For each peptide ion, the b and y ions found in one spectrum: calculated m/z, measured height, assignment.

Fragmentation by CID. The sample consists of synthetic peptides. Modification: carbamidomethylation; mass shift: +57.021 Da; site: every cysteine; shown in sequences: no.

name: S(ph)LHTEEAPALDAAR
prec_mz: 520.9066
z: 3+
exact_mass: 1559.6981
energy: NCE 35
mass: [175.119,246.156,273.156,317.193,357.201,389.144,392.719,418.149,424.663,432.220,457.241,473.189,508.708,545.304,565.250,616.341,622.763,658.282,693.800,713.394,777.281,784.431,848.319,1016.408]
RelativeIntensity: [100,200,400,500,9999,300,600,100,900,2500,100,1200,1899,1700,1400,700,400,300,100,1500,500,300,3200,500]
label: ["y1","y2","y5²⁺","y3","y7²⁺","b6²⁺","y8²⁺","b3","b7²⁺","y4","y9²⁺","b8²⁺","b9²⁺","y5","b10²⁺","y6","b11²⁺","b12²⁺","b13²⁺","y7","b6","y8","b7","b9"]

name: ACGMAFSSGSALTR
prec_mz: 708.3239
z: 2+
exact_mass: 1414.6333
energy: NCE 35
mass: [232.075,276.167,289.096,389.251,389.706,420.137,460.288,463.241,491.174,547.320,564.279,592.790,604.341,638.242,672.805,691.373,725.275,778.405,812.307,869.328,925.474,956.360,996.511,1027.397,1127.551,1140.481,1184.573,1241.529]
RelativeIntensity: [500,800,1100,1100,100,1300,1300,700,2199,1200,100,2300,3601,4499,800,5497,700,9999,900,400,9599,700,7001,600,800,1100,4299,700]
label: ["b2","y2","b3","y3","y8²⁺","b4","y4","y9²⁺","b5","y5","y11²⁺","y12²⁺","y6","b6","y13²⁺","y7","b7","y8","b8","b9","y9","b10","y10","b11","y11","b12","y12","b13"]

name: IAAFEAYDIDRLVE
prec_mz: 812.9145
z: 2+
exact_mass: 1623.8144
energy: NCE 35
mass: [247.129,360.213,403.234,516.314,532.277,603.314,611.801,631.341,633.312,685.335,689.854,720.854,739.388,744.425,756.372,766.377,859.452,881.404,994.488,1022.515,1093.552,1109.515,1222.595,1265.616,1369.663,1378.700,1440.701,1477.769]
RelativeIntensity: [200,100,200,500,300,500,200,900,9999,100,6601,200,7997,500,500,600,900,400,500,1200,700,300,500,1600,200,2700,100,200]
label: ["y2","y3","b4","y4","b5","b6","y10²⁺","y5","b11²⁺","y11²⁺","b12²⁺","y12²⁺","b13²⁺","y6","y13²⁺","b7","y7","b8","b9","y8","y9","b10","y10","b11","y11","b12","y12","b13"]

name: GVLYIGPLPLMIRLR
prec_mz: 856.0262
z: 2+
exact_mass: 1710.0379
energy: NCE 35
mass: [270.181,288.203,433.245,444.304,449.786,506.328,546.329,554.855,557.388,583.366,603.350,639.908,688.429,700.403,721.439,768.970,777.981,801.513,813.487,827.515,898.565,910.540,1011.650,1023.624,1108.702,1154.664,1165.724,1267.748,1278.808,1423.849,1441.871,1536.933,1554.955]
RelativeIntensity: [2413,862,2585,862,1207,345,517,3447,517,5688,517,4482,1034,1379,5688,862,5000,1034,2585,345,4655,345,862,345,4655,2241,9999,517,2413,1207,690,3447,862]
label: ["b3","y2","b4","y3","y7²⁺","y8²⁺","b5","y9²⁺","y4","y10²⁺","b6","y11²⁺","y5","b7","y12²⁺","b14²⁺","y13²⁺","y6","b8","y14²⁺","y7","b9","y8","b10","y9","b11","y10","b12","y11","b13","y12","b14","y13"]